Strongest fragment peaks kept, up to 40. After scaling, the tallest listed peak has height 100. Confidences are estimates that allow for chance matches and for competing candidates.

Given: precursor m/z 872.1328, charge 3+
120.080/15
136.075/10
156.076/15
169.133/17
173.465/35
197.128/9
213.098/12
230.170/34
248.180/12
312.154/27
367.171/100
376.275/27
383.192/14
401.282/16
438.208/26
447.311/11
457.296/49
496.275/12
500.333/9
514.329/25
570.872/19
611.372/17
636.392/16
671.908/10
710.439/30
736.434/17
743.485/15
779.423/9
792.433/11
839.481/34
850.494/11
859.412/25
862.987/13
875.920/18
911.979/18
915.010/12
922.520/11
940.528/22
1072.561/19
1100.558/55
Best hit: (+229.16)-NIPGVETC(+57.02)PVDALNLLQLAPGGH [0.99]
Elemental formula: C112[13C]4H189N30[15N]O35S; Theoretical neutral mass: 2613.3788 Da; Precursor mass error: -0.8 ppm; Share of listed intensity explained: 60%; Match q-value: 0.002
Labelled peaks:
y1	156.08
internal-PV-CO	169.13
internal-PV	197.13
y2	213.10
cleaved tag	230.17
internal-PVD	312.15
y4	367.17
internal-PGVE	383.19
y5	438.21
b2	457.30
internal-PVDAL	496.28
b4	611.37
b5	710.44
y8	792.43
b6	839.48
b7-H2O	922.52
b7	940.53
a8	1072.56
b8	1100.56

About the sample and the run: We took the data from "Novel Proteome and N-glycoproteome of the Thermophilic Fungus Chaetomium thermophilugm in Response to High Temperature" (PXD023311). Species: Thermochaetoides thermophila. Recorded for this sample: strain: CGMCC 3.17990; material: mycelium; medium: CCM medium; time: 3 days growth; temperature: 30, 50 and 55 °C mixed in one TMT set; fraction: 11. enzyme=trypsin. Fragmentation by HCD; spectra measured on Q Exactive Plus.